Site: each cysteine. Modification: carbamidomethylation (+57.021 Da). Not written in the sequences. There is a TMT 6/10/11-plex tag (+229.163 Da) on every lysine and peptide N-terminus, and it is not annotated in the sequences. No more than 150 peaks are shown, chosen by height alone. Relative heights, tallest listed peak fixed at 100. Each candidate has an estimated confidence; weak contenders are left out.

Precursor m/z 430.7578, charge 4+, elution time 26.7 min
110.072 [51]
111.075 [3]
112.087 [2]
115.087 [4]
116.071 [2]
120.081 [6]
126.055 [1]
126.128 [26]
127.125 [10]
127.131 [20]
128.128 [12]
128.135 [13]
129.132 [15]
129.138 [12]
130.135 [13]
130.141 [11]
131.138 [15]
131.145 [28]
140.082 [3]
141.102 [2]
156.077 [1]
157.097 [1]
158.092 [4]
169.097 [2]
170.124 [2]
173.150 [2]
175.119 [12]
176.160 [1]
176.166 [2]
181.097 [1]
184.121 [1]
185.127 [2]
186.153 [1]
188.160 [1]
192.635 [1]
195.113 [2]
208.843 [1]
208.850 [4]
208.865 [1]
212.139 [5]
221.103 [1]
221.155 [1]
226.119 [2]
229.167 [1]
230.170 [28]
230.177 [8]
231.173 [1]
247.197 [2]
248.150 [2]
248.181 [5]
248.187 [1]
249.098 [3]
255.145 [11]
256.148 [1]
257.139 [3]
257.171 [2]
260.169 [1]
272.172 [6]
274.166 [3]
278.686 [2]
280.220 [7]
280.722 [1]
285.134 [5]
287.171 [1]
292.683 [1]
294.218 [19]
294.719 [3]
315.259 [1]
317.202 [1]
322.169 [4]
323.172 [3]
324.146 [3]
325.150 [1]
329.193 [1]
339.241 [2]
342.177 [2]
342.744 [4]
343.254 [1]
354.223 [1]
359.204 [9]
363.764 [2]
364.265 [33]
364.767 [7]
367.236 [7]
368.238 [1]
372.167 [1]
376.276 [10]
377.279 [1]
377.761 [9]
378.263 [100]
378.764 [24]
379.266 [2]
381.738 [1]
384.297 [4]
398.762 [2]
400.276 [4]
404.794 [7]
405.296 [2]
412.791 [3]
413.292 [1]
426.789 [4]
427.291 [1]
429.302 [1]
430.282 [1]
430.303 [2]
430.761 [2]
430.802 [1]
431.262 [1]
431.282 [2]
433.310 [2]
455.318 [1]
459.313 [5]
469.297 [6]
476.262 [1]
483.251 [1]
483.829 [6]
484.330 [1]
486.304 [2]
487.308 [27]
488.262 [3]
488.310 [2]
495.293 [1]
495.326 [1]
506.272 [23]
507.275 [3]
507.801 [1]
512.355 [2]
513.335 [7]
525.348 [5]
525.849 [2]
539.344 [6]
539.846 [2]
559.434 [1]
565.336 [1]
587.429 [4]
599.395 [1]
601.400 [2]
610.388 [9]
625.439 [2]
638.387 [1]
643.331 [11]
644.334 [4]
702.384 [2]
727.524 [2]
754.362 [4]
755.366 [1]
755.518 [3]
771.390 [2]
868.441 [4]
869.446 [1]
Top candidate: KPAPPQHFSPR
Confidence: almost certain
Modifications: only the fixed ones | Elemental formula: C74[13C]8H128N20[15N]2O18 | Precursor error: +2.0 ppm | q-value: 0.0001 | Organism: Homo sapiens | Precursor neutral mass: 1719.002 Da | Order not fixed by the main ion series: none
Assignments: 175.119: y1, 272.172: y2, 359.204: y3, 506.272: y4, 643.331: y5, 322.169: y5^2+, 771.390: y6, 868.441: y7, 483.251: y8^2+, 587.429: b1, 294.218: b1^2+, 342.744: b2^2+, 755.518: b3, 378.263: b3^2+, 426.789: b4^2+, 539.344: b6^2+, 158.092: y1-NH3, 255.145: y2-NH3, 342.177: y3-NH3, 488.262: y4-H2O, 754.362: y6-NH3, 559.434: a1, 727.524: a3, 141.102: internal PA-CO, 169.097: internal PA, 195.113: internal PP, 226.119: internal PQ, 257.139: internal HF-CO, 285.134: internal HF, 323.172: internal PPQ, 372.167: internal HFS, 110.072: imm(H), 112.087: imm(R-NH3), 120.081: imm(F), 230.170: intact tag, 126.128: reporter ion, 127.125: reporter ion, 127.131: reporter ion, 128.128: reporter ion, 128.135: reporter ion, 129.132: reporter ion, 129.138: reporter ion, 130.135: reporter ion, 130.141: reporter ion, 131.138: reporter ion, 131.145: reporter ion, 111.075: imm(H) M+1, 231.173: intact tag M+1, 256.148: y2-NH3 M+1, 294.719: b1^2+ M+1, 378.764: b3^2+ M+1, 379.266: b3^2+ M+2, 427.291: b4^2+ M+1, 507.275: y4 M+1, 539.846: b6^2+ M+1, 644.334: y5 M+1, 755.366: y6-NH3 M+1, 869.446: y7 M+1

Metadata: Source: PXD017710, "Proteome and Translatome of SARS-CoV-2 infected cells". The sample comes from Homo sapiens. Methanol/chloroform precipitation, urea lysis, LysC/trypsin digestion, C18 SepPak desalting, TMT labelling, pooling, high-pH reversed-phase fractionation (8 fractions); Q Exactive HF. Sample details: run type: fraction series; material: cells; fraction: 8. Protease for the digest: trypsin. Instrument and fragmentation method: Q Exactive HF, HCD.